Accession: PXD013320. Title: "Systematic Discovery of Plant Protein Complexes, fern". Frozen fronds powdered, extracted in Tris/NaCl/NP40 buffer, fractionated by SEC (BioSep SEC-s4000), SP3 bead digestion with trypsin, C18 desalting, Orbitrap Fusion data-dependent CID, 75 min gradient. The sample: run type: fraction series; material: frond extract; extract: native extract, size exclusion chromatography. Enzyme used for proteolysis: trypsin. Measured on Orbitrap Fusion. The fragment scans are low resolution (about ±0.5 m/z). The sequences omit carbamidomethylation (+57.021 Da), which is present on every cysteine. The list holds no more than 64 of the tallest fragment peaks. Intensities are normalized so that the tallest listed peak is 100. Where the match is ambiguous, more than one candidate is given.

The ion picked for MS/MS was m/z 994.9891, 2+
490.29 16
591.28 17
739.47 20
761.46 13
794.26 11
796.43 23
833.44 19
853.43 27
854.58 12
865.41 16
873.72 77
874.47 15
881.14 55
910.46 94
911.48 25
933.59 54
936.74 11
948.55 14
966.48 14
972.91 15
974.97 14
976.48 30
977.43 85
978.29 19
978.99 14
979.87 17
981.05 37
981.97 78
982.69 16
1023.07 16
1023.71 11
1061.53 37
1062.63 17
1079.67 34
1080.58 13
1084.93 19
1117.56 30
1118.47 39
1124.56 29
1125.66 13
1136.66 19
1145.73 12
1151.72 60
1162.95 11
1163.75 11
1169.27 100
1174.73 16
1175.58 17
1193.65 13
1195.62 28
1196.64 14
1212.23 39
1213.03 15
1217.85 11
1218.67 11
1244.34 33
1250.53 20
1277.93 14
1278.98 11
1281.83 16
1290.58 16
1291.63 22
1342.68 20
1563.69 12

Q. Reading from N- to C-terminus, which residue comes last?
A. R, that is, arginine.

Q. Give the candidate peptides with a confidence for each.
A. LDPSSFFATIGGGPESPGPR (very strong, 99%)

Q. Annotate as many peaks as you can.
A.
y7 739.47
b7 794.26
y8 796.43
y9 853.43
y9+i 854.58
b8 865.41
y18²⁺ 881.14
y10 910.46
y10+i 911.48
b9-H2O 948.55
b9 966.48
b10-H2O 1061.53
b10-H2O+i 1062.63
b10 1079.67
b10+i 1080.58
b11-H2O 1118.47
y12 1124.56
y12+i 1125.66
b11 1136.66
b12-H2O 1175.58
b12 1193.65
y13 1195.62
y13+i 1196.64
b13 1250.53
y14 1342.68
b16 1563.69

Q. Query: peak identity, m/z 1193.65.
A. What appears at m/z 1193.65 is b12, namely the first 12 residues (LDPSSFFATIGG), charge 1+.